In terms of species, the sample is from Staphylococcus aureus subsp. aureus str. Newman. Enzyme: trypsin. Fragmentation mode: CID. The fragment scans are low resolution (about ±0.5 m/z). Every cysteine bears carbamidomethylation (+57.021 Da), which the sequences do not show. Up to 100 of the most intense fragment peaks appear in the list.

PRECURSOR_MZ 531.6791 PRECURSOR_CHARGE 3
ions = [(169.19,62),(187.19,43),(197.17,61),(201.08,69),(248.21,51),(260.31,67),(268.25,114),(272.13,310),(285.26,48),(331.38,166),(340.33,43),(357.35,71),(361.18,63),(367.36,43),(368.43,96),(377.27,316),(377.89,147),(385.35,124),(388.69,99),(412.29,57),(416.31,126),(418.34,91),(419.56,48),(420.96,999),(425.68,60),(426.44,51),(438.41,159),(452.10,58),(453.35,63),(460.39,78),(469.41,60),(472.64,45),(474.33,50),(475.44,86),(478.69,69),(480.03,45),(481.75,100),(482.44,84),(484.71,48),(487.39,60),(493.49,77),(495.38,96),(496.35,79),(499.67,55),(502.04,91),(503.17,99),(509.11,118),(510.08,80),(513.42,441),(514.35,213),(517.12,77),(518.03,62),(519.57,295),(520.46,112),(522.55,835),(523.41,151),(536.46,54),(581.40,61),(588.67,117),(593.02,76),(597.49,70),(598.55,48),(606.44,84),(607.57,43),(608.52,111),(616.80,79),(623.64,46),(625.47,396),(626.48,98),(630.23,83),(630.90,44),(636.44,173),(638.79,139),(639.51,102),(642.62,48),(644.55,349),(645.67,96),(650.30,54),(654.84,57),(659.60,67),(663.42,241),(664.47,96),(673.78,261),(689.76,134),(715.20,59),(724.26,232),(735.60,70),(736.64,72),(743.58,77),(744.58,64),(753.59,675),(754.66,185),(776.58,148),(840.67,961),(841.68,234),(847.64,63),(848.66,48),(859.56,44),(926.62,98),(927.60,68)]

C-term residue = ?
It is lysine (K).

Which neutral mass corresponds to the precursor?
A neutral mass of 1592.015 Da follows from (m/z − 1.00728) × 3.

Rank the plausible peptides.
* KRPATAKPVLLGITK	0.99

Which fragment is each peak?
y8 2+ 420.96
y8 840.67
b7 753.59
b6 625.47
y6 644.55
b7 2+ 377.27
b13 2+ 673.78
y8 13C 841.68
b14 2+ or y14-H2O 2+ 724.26
b7 13C 754.66
b11 2+ 588.67
b2-NH3 268.25
b6 13C 626.48
b7-H2O 2+ 368.43
y6 13C 645.67
y4 418.34
b9 2+ 475.44
y12 2+ 606.44
y7 743.58
b4 453.35
b5-H2O 536.46
y2 248.21
b2 285.26

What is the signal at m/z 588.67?
Peak at m/z 588.67, assigned b11 2+: the first 11 residues (KRPATAKPVLL), charge 2+.

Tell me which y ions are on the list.
y2, y4, y6, y7, y8 and y12.

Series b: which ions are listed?
b2, b4, b6, b7, b9, b11 and b13.

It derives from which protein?
DNA-directed RNA polymerase subunit beta' (rpoC, P60284), residues 1115 to 1129.